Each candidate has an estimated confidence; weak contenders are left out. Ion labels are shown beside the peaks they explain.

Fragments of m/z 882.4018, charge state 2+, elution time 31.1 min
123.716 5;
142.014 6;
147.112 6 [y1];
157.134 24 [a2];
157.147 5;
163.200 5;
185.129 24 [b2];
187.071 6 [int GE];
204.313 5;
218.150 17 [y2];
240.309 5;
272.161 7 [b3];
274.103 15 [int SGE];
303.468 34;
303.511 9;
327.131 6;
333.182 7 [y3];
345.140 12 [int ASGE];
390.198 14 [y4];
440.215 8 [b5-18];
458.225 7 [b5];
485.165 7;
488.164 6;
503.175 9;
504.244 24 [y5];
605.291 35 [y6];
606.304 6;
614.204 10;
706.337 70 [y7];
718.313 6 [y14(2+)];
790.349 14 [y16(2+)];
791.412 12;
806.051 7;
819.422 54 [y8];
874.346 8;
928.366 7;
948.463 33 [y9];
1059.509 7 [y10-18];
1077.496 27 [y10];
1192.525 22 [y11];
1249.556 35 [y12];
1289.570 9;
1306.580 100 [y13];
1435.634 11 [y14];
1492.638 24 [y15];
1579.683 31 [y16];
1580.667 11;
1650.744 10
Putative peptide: IASGEGGDEELTTNGDAK - 0.99
Calculated mass: 1762.7857 Da
Precursor mass error: +1.9 ppm
Share of listed intensity explained: 78%
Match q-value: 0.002
Source protein: Methionine aminopeptidase 2 (und, O61540)
Position in protein: 41-58
Species: Drosophila melanogaster
Neutral mass: 1762.789 Da

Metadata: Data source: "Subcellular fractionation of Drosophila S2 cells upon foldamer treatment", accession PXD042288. Organism: Drosophila melanogaster. Recorded for this sample: material: cultured cells; medium: Schneider's Drosophila medium; time: 48 h. For digestion, trypsin was used. MS/MS on Q Exactive HF, fragmentation by HCD.